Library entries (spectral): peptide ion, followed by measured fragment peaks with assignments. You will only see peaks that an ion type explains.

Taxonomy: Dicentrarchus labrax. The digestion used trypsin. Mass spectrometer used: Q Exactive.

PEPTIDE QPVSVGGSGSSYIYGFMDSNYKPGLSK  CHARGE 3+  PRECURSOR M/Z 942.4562
208.107 9 b2-H2O
209.092 11 b2-NH3
234.144 16 y2
268.165 10 int. PGL
292.166 7 int. YK
308.160 9 b3-NH3
325.186 8 b3
395.192 21 b4-NH3
404.250 10 y4
483.291 12 y5-H2O
493.277 10 b5-H2O
501.303 100 y5
554.784 7 y10++
629.399 23 y6
906.499 10 y8
925.436 17 b11-H2O
993.537 22 y9
1088.501 37 b12-H2O
1108.560 16 y10
1109.567 17 y10 iso1
1201.586 29 b13-H2O
1239.601 22 y11
1240.605 22 y11 iso1
1364.652 7 b14-H2O
1386.676 16 y12
1421.674 10 b15-H2O
1443.696 54 y13
1606.755 52 y14
1719.851 9 y15
Assignment confidence: confident

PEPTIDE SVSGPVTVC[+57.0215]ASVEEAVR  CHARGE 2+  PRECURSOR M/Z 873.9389
159.113 20 a2
169.134 29 int. PV-CO
175.119 10 y1
187.108 14 b2
197.128 13 int. PV
242.113 8 int. SGP
254.149 7 int. GPV
280.166 12 int. PVT-H2O
298.176 10 int. PVT
341.182 11 int. VSGP
474.267 11 y4
708.856 10 y13++
789.410 27 y7
860.446 28 y8
1020.476 100 y9
1119.547 73 y10
1220.594 71 y11
1319.663 9 y12
1416.715 8 y13
1560.769 15 y15
Assignment confidence: confident

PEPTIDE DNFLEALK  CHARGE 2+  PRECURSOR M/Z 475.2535
84.081 28 imm(K-NH3)
86.097 100 imm(L/I)
88.040 83 a1
120.081 73 imm(F)
129.102 39 y1-H2O
130.086 41 y1-NH3
147.113 80 y1
201.087 24 int. EA
202.082 26 a2
212.067 28 b2-H2O
213.051 36 b2-NH3
215.139 7 int. LE-CO
230.077 100 b2
233.165 22 int. FL-CO
243.134 16 int. LE
260.197 38 y2
261.160 15 int. FL
314.171 37 int. LEA
331.234 49 y3
360.118 12 b3-NH3
377.146 10 b3
390.203 13 int. FLE
442.266 35 y4-H2O
460.277 87 y4
461.241 17 int. FLEA
573.361 59 y5
720.428 30 y6
Assignment confidence: confident

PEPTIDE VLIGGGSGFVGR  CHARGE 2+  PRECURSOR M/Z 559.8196
86.097 100 imm(L/I)
120.081 9 imm(F)
143.118 4 int. IG-CO
158.093 3 y1-NH3
171.113 5 int. IG
175.119 12 y1
185.165 39 a2
213.160 38 b2
535.299 4 y5
679.353 5 y7
736.374 12 y8
793.395 47 y9
906.479 18 y10
Assignment confidence: confident

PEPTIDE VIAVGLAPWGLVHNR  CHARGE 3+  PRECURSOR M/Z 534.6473
143.118 31 int. AV-CO
157.134 10 int. IA-CO
159.092 8 imm(W)
171.113 26 int. AV
175.119 12 y1
185.128 7 int. IA
185.165 100 a2
213.160 49 b2
228.134 27 int. AVG
242.150 12 int. GLA
256.144 10 int. PW-CO
270.181 9 int. VGL
284.139 9 int. PW
284.197 21 b3
289.162 7 y2
341.161 7 int. PWG
341.218 10 int. IAVG
426.220 14 y3
489.767 31 y8++
525.288 23 y4
695.394 40 y6
881.474 21 y7
961.504 6 y8-NH3
978.526 82 y8
1049.564 17 y9
1219.666 6 y11
Assignment confidence: confident